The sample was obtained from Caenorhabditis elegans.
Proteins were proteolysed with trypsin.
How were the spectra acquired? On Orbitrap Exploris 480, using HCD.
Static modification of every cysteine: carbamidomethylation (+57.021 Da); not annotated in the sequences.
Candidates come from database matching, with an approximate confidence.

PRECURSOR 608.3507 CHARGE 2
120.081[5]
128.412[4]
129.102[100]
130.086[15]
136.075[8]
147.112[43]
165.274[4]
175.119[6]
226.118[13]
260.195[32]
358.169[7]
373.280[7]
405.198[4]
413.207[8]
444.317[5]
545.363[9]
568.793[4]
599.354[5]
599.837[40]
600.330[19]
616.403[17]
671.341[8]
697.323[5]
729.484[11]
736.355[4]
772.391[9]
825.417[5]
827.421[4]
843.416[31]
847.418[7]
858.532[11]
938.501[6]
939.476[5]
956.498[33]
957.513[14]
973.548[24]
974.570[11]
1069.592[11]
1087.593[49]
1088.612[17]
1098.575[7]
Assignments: {"147.11": "y1", "260.20": "y2", "373.28": "y3", "444.32": "y4", "545.36": "y5", "616.40": "y6", "729.48": "y7", "858.53": "y8", "973.55": "y9", "1087.59": "y10", "358.17": "b3", "671.34": "b6", "772.39": "b7", "843.42": "b8", "956.50": "b9", "1069.59": "b10", "129.10": "y1-18", "130.09": "y1-17", "226.12": "b2-17", "825.42": "b8-18", "413.21": "b8-18(2+)", "938.50": "b9-18", "939.48": "b9-17", "599.84": "prec-17(2+)"}
Putative IDs:
1) KNDELATAILK | 0.99
Mods: none
Calculated mass: 1214.6871 Da
Precursor error: -0.2 ppm
Intensity explained: 80%
Backbone bonds with an ion: 10 of 10
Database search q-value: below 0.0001
Source protein: Transitional endoplasmic reticulum ATPase homolog 2 (cdc-48.2, P54812)
Protein positions: 14-24
Measured neutral mass: 1214.687 Da
Order taken from the database: none